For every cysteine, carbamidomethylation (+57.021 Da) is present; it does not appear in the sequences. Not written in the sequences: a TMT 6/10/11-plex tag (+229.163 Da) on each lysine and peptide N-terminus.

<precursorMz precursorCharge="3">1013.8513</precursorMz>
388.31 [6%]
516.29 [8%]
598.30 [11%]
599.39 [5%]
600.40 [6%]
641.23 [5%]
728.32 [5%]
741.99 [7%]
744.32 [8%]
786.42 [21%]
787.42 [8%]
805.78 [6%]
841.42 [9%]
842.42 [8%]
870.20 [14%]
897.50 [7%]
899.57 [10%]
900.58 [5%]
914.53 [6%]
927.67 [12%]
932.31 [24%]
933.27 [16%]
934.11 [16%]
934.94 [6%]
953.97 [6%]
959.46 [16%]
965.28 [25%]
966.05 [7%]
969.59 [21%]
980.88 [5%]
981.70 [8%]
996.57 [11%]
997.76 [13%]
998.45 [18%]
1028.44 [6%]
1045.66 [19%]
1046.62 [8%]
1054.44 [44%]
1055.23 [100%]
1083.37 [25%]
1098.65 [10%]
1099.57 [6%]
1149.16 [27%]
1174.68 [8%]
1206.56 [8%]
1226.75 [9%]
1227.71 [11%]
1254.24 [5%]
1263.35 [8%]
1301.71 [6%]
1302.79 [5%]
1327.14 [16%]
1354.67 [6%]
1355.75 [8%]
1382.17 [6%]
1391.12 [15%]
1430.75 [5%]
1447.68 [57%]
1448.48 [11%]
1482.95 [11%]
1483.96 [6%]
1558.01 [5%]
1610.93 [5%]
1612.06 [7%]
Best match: LQEQLQEQQQQQQQLGMDIQQIQ
Confidence: 0.99
PTMs: only the fixed ones | Calculated mass: 3038.5294 Da | Mass error: +0.9 ppm | Bond coverage: 19 of 22 | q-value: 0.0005 | Organism: Paratrimastix pyriformis | Specificity: one end was not made by the enzyme | Residues the ladder does not order: L1-E3, D18-I19
Peak annotations: 388.31: y3, 516.29: y4, 600.40: b3, 728.32: b4, 744.32: y6, 841.42: b5, 870.20: b12²⁺, 914.53: y8-H2O, 932.31: y8, 933.27: y8 iso1, 934.11: b13²⁺, 969.59: b6, 998.45: b14²⁺, 1045.66: y9, 1046.62: y9 iso1, 1054.44: b15²⁺, 1083.37: b16²⁺, 1098.65: b7, 1099.57: b7 iso1, 1226.75: b8, 1301.71: y11, 1302.79: y11 iso1, 1327.14: b20²⁺, 1354.67: b9, 1391.12: b21²⁺, 1447.68: b22²⁺, 1482.95: b10, 1483.96: b10 iso1, 1610.93: b11, 1612.06: b11 iso1

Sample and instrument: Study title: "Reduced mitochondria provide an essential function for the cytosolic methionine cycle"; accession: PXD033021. The material is from Paratrimastix pyriformis. Experimental condition: material: cells; tmt channels: differential centrifugation subcellular fractions (LOPIT). Digested with trypsin. How were the spectra acquired? On Orbitrap Fusion, using CID. Fragment masses are of low resolution, good to about 0.5 m/z.